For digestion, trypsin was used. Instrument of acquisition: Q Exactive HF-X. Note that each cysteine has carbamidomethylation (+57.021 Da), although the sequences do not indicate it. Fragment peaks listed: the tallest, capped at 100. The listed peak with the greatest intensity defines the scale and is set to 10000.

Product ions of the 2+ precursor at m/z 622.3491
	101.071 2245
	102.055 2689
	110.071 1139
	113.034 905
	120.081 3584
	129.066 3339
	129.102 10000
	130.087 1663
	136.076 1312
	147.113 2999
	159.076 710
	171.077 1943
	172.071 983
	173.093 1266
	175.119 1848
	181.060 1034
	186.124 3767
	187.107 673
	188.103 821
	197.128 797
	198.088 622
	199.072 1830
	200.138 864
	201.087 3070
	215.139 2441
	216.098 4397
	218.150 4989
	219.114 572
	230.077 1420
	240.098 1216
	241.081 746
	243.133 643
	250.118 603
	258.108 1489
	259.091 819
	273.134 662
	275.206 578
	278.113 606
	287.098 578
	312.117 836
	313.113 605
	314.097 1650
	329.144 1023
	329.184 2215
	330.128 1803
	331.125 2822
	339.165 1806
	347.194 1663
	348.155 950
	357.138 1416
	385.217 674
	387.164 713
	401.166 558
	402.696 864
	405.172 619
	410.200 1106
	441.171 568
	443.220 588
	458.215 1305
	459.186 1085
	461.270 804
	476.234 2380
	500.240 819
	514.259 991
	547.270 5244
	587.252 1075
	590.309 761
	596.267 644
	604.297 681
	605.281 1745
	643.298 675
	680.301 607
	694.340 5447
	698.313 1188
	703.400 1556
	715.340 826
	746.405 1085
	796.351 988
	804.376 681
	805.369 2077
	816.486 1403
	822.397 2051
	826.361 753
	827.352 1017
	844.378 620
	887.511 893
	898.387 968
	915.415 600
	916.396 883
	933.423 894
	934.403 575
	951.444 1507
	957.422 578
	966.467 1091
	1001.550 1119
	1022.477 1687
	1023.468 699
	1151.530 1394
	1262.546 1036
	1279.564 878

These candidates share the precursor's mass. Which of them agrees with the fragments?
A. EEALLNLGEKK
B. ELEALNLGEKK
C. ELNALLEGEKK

ELNALLEGEKK, candidate C.

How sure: 99%
Peak assignments: 129.102 = y1-H2O | 147.113 = y1 | 102.055 = a1 | 215.139 = a2 | 329.184 = a3 | 339.165 = b3-H2O | 130.087 = y1-NH3 | 703.400 = y6 | 816.486 = y7 | 1001.550 = y9 | 410.200 = b4-H2O | 887.511 = y8 | 461.270 = y4 | 590.309 = y5 | 243.133 = b2 | 275.206 = y2